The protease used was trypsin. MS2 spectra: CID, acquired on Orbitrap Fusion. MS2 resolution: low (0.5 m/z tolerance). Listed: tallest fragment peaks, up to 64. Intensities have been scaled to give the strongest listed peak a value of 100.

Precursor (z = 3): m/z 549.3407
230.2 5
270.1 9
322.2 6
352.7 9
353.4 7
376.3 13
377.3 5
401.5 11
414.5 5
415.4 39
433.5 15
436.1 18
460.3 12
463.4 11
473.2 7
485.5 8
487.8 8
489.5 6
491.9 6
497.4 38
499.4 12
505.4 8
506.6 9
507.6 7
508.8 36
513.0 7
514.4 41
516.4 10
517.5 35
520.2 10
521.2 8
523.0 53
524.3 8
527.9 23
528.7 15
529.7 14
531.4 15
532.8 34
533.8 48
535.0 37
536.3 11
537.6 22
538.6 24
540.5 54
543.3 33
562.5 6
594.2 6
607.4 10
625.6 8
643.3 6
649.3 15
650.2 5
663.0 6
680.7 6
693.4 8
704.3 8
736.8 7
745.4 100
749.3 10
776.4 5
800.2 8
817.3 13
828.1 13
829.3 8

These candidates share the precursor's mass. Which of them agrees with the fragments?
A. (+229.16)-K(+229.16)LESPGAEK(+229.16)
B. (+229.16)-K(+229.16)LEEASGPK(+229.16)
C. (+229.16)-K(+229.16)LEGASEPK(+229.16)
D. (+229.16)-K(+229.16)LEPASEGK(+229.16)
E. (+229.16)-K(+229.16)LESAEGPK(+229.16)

D, (+229.16)-K(+229.16)LEPASEGK(+229.16). Matched b and y ion counts: 7 for A, 5 for B, 6 for C, 11 for D and 5 for E.

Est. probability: 0.95
Annotation: 376.3 is y1, 415.4 is b3 2+, 433.5 is y2, 499.4 is b5 2+, 562.5 is y3, 607.4 is b7 2+, 649.3 is y4, 650.2 is y4 iso1, 817.3 is y6